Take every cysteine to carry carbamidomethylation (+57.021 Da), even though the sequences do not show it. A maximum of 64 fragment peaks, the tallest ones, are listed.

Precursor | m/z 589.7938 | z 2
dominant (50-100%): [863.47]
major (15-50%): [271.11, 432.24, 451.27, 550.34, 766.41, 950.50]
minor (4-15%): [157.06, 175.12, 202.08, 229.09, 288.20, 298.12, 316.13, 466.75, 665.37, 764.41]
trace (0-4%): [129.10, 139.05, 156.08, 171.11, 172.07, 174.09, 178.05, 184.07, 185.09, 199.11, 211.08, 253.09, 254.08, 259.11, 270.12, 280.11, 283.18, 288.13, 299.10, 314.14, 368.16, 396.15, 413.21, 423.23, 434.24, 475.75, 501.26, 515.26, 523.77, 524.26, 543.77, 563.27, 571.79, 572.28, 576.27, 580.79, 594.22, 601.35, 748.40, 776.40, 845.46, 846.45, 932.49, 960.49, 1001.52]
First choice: GGNSPTDVYLR
Assignment confidence: 99%
Also possible: none in contention
Mods: none
Chemical formula: C50H79N15O18
Precursor error: +0.3 ppm
Matched intensity: 83%
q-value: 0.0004
Measured neutral mass: 1177.573 Da
Peak identities:
175.12	y1
288.20	y2
451.27	y3
550.34	y4
665.37	y5
766.41	y6
863.47	y7
432.24	y7^2
950.50	y8
475.75	y8^2
229.09	b3
316.13	b4
434.24	y3-NH3
748.40	y6-H2O
845.46	y7-H2O
846.45	y7-NH3
423.23	y7-H2O^2
932.49	y8-H2O
466.75	y8-H2O^2
523.77	y9-H2O^2
524.26	y9-NH3^2
211.08	b3-H2O
298.12	b4-H2O
299.10	b4-NH3
396.15	b5-NH3
288.13	a4
580.79	precursor-H2O^2
171.11	int PT-CO
172.07	int GN
174.09	int NS-CO
184.07	int NS-H2O
185.09	int SP
199.11	int PT
202.08	int NS
259.11	int GNS
314.14	int PTD
413.21	int PTDV
576.27	int PTDVY

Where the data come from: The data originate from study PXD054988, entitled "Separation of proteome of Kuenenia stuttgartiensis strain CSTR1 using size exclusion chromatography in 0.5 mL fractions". The sample was taken from Candidatus Kuenenia stuttgartensis. Peptides were generated by digestion with trypsin. Setup: Orbitrap Fusion, HCD.